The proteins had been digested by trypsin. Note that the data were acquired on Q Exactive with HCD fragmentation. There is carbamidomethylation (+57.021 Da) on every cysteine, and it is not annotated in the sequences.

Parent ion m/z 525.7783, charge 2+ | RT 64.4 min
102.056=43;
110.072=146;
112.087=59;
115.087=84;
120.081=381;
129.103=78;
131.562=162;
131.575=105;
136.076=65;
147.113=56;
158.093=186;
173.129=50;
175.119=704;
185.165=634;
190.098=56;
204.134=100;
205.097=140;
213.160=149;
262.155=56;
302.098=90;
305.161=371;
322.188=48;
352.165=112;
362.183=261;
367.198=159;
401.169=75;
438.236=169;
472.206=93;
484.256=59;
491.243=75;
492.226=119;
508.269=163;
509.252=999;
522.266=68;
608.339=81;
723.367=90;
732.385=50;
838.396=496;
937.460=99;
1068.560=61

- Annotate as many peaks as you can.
  * 147.113 = y(1)+ +K
* 204.134 = y(2)+ +G
* 367.198 = y(3)+ +Y
* 438.236 = y(4)+ +A
* 608.339 = y(6)+ +AV
* 723.367 = y(7)+ +D
* 362.183 = y(7)++
* 838.396 = y(8)+ +D
* 937.460 = y(9)+ +V
* 213.160 = b(2)+ +LV
* 129.103 = y(1)-H2O+
* 185.165 = a(2)+
* 302.098 = internal-DDA
* 401.169 = internal-VDDA
* 136.076 = Y immonium

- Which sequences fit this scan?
  LVDDAVAYGK, very strong, 99%